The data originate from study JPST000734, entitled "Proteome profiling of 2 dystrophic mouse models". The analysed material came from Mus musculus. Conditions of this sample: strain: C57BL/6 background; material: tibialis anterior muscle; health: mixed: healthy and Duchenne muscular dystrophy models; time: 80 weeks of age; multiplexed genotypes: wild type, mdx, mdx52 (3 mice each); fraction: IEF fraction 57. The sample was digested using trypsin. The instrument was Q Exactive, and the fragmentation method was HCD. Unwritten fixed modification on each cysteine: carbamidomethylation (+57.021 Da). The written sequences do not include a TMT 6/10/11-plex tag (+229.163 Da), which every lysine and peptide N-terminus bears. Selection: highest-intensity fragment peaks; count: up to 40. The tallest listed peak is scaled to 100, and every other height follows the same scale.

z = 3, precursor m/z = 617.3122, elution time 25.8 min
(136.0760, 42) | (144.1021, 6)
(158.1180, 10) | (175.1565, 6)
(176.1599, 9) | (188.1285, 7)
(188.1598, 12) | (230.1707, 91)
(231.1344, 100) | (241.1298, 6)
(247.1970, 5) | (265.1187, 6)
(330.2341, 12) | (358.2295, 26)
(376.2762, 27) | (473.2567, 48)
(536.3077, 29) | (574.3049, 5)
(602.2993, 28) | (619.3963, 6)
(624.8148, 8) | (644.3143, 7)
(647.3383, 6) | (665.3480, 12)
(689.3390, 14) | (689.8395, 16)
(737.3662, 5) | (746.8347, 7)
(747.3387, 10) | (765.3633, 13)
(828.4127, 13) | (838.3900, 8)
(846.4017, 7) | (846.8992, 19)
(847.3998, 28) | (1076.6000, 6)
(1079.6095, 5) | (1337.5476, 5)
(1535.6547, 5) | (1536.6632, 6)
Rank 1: QDEYTRYECK 99%
Formula: C74[13C]8H126N18[15N]2O26S
Theoretical neutral mass: 1848.9082 Da
Residues whose order the peaks leave open: T5-R6
Ions assigned: {"136.0760": "immonium Y", "230.1707": "whole tag", "265.1187": "YT internal", "330.2341": "a(1)", "358.2295": "b(1)", "376.2762": "y(1)", "473.2567": "b(2)", "536.3077": "y(2)", "574.3049": "a(3)", "602.2993": "b(3)", "624.8148": "y(7)²⁺", "647.3383": "y(3)-H2O", "665.3480": "y(3)", "689.3390": "y(8)²⁺", "689.8395": "y(8)²⁺ 13C", "737.3662": "a(4)", "765.3633": "b(4)", "828.4127": "y(4)"}